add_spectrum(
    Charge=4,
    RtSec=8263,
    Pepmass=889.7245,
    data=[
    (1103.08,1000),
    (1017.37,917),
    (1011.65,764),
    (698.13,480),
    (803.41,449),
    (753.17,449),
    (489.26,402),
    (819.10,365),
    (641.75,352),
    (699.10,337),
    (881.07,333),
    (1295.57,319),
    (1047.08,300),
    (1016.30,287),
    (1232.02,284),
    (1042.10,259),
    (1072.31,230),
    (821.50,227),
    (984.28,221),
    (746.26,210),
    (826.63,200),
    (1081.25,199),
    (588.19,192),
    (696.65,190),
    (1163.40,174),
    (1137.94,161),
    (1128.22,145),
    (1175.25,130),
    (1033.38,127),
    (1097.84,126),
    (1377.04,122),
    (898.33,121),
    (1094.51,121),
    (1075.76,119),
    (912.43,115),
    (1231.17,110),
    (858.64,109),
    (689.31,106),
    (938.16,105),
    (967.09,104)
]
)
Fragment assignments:
mz,ion
489.26,y5+
588.19,y6+
689.31,y7+
746.26,y8+
803.41,y9+
1094.51,y11+
1017.37,y20++
1081.25,y21++
1137.94,y22++
898.33,b6+
819.10,b12++
1011.65,b16++
1047.08,b17++
1175.25,b19++
1232.02,b20++
1295.57,b21++
1377.04,b22++
967.09,b15-H2O++
Ranking:
- [+229.1629]-ITPTQQQQQIQLDAQAAQQLQYGGTVGTVGR, probability 90%
Modifications: a TMT 6/10/11-plex tag on the N-terminus
Formula: C149[13C]4H252N45[15N]O51
Theoretical neutral mass: 3554.8644 Da
Precursor error: +1.3 ppm
Matched intensity: 48%
Backbone bonds with an ion: 15 of 30
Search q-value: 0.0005
Source protein: Toll-interacting protein (Tollip, Q9QZ06)
Position in protein: 24-54
Protein's organism: Mus musculus
Order not shown by the fragments: I1-Q6, D13-A16, G27-R31

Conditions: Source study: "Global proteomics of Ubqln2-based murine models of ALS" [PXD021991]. The study covers Homo sapiens and Mus musculus. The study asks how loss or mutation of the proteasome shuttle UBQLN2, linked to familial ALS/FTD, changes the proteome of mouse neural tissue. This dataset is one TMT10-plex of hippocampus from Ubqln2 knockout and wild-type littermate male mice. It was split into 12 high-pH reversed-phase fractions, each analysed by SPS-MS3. Sample conditions: material: hippocampus; tmt channels: Ubqln2 knockout and wild type littermates mixed; method: TMT10-plex SPS-MS3, Orbitrap Fusion; fraction: 6. Peptides were generated by digestion with trypsin. Ion dissociation was performed by CID. MS2 resolution: low (0.5 m/z tolerance).